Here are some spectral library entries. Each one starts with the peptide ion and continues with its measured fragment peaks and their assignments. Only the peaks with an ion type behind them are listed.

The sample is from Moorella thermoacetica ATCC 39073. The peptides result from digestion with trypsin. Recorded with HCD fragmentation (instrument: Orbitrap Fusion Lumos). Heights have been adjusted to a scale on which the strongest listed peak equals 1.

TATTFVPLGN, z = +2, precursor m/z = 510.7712
120.081|0.08 (immonium F)
133.061|0.39 (y1)
145.097|0.13 (a2)
173.056|0.37 (y2-NH3)
173.092|0.12 (b2)
183.149|0.45 (internal-PL-CO)
190.083|0.34 (y2)
211.144|0.37 (internal-PL)
249.124|0.09 (internal-TF)
256.129|0.09 (b3-H2O)
268.166|0.20 (internal-PLG)
303.167|0.12 (y3)
357.177|0.13 (b4-H2O)
383.192|0.18 (y4-NH3)
400.219|1.00 (y4)
499.289|0.12 (y5)
504.246|0.18 (b5-H2O)
522.256|0.09 (b5)
603.315|0.19 (b6-H2O)
621.327|0.09 (b6)
646.360|0.22 (y6)
Reliability: very strong, 99%

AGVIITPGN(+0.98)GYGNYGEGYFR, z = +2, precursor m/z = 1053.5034
175.120|0.08 (y1)
199.181|0.06 (internal-II-CO)
215.139|0.08 (internal-IT)
227.175|0.06 (internal-II)
228.134|0.48 (b3)
270.179|0.07 (internal-GVI)
313.223|0.24 (a4)
341.218|0.33 (b4)
454.303|0.05 (b5)
537.341|0.05 (b6-H2O)
542.272|0.21 (y4)
728.338|0.09 (y6)
776.331|0.16 (y14(2+))
891.401|0.08 (y7)
1062.456|0.13 (y9)
1225.530|0.07 (y10)
1282.549|0.47 (y11)
1397.573|0.06 (y12)
1454.602|0.12 (y13)
1551.652|1.00 (y14)
1635.680|0.05 (y15-NH3)
1652.699|0.29 (y15)
1765.789|0.11 (y16)
Reliability: very strong, 99%